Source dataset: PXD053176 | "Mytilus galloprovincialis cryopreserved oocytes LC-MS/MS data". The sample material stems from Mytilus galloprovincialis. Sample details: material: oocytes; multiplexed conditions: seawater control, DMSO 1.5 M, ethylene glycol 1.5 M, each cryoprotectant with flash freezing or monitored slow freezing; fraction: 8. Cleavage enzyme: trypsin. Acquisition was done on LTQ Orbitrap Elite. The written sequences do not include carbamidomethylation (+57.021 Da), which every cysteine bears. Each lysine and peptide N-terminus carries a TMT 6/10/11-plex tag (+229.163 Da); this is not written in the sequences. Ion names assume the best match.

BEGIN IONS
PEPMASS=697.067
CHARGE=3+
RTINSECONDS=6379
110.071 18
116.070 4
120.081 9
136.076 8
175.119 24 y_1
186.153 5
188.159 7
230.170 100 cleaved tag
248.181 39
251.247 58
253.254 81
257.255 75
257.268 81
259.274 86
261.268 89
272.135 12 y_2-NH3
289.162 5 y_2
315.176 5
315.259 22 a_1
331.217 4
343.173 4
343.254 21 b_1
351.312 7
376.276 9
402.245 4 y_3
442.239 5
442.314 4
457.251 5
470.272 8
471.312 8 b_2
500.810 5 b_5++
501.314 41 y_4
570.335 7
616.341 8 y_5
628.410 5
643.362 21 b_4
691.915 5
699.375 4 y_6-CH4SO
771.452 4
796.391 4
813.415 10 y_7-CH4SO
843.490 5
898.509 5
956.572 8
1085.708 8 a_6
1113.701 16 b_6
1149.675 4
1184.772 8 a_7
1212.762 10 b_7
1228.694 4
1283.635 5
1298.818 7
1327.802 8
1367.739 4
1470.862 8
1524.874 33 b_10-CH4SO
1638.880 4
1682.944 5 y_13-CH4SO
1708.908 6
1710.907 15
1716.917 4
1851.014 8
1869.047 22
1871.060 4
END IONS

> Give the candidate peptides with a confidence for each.
IQGDKLVNM[Oxidation]DVLNR
Match confidence: very strong, 99%
Not ruled out: -

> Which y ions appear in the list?
y1, y2, y3, y4 and y5.